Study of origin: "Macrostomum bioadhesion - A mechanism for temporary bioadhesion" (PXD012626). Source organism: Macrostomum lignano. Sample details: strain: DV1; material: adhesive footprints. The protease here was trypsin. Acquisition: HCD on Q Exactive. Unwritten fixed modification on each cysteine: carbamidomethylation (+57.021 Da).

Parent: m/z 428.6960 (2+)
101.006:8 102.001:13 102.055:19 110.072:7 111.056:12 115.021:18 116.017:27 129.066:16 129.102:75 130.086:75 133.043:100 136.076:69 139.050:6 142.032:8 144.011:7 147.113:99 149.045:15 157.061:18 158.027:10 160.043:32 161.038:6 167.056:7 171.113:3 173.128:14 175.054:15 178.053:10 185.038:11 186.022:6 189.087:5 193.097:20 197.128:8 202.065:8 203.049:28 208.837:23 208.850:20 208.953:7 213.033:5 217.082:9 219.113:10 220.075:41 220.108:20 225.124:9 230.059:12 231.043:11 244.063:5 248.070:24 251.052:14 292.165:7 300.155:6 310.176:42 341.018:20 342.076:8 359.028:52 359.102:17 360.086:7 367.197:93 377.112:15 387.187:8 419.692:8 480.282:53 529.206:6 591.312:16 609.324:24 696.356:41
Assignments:
- 147.11: y1 +K
- 310.18: y2 +Y
- 367.20: y3 +G
- 480.28: y4 +L
- 609.32: y5 +E
- 696.36: y6 +S
- 248.07: b2 +CS
- 377.11: b3 +E
- 129.10: y1-18
- 130.09: y1-17
- 292.17: y2-18
- 591.31: y5-18
- 230.06: b2-18
- 359.10: b3-18
- 529.21: b5-18
- 133.04: a1
- 220.08: a2
- 419.69: parent-18^2
- 171.11: internal LG
- 189.09: internal SE-28
- 217.08: internal SE
- 300.16: internal ELG
- 387.19: internal SELG
- 102.06: Imm-E
- 136.08: Imm-Y
Match: CSELGYK (0.99)
Chemical formula: C36H57N9O13S; Calculated monoisotopic mass: 855.3797 Da; Mass error: -2.6 ppm; Share of listed intensity explained: 62%; Backbone bonds with an ion: 6 of 6; Order taken from the database: none